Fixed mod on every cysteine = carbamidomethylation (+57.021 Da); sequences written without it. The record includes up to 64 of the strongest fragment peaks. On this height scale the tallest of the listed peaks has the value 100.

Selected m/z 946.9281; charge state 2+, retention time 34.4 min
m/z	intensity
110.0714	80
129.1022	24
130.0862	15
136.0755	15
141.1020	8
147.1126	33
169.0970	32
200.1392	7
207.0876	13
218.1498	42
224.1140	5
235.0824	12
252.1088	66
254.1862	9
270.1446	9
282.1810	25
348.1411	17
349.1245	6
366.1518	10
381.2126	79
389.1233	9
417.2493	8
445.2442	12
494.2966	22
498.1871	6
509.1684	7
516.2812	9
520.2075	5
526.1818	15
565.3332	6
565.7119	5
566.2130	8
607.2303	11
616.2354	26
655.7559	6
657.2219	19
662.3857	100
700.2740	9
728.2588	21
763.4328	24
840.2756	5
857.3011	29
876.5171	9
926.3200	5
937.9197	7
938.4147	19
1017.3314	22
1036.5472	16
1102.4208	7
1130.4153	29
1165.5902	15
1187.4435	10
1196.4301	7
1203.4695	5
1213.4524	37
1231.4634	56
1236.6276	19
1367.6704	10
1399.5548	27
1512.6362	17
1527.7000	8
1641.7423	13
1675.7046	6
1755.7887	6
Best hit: HNNCMAECLTPAIYAK
Confidence: very high
Chemical formula: C79H125N23O25S3 | Precursor mass error: +2.0 ppm | Explained intensity: 95% | Bonds covered: 15 of 15 | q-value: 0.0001 | Measured neutral mass: 1891.842 Da
Peaks accounted for: {"H immonium": 110.0714, "y1-H2O": 129.1022, "y1-NH3": 130.0862, "Y immonium": 136.0755, "int PA-CO": 141.1020, "y1": 147.1126, "int PA": 169.0970, "y2-H2O": 200.1392, "y2": 218.1498, "a2": 224.1140, "b2-NH3": 235.0824, "b2": 252.1088, "int TPA": 270.1446, "int PAI": 282.1810, "b3-H2O": 348.1411, "b3-NH3": 349.1245, "b3": 366.1518, "y3": 381.2126, "int NNC": 389.1233, "int PAIY": 445.2442, "y4": 494.2966, "a4": 498.1871, "b8^2": 509.1684, "int PAIYA": 516.2812, "b4": 526.1818, "y5": 565.3332, "b9^2": 565.7119, "b10-H2O^2": 607.2303, "b10^2": 616.2354, "b11-H2O^2": 655.7559, "b5": 657.2219, "y6": 662.3857, "b12^2": 700.2740, "b6": 728.2588, "y7": 763.4328, "b7-NH3": 840.2756, "b7": 857.3011, "y8": 876.5171, "prec-H2O^2": 937.9197, "prec-NH3^2": 938.4147, "b8": 1017.3314, "y9": 1036.5472, "a9": 1102.4208, "b9": 1130.4153, "y10": 1165.5902, "a10": 1203.4695, "b10-H2O": 1213.4524, "b10": 1231.4634, "y11": 1236.6276, "y12": 1367.6704, "b12": 1399.5548, "b13": 1512.6362, "y13": 1527.7000, "y14": 1641.7423, "b14": 1675.7046, "y15": 1755.7887}

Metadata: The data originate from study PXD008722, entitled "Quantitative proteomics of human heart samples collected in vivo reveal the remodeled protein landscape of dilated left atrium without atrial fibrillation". The sample analysed here came from Homo sapiens. Recorded for this sample: material: right atrium biopsy; clinical group: mitral valve regurgitation; fraction: 5. The protease here was trypsin. Fragmentation by HCD; spectra measured on Q Exactive.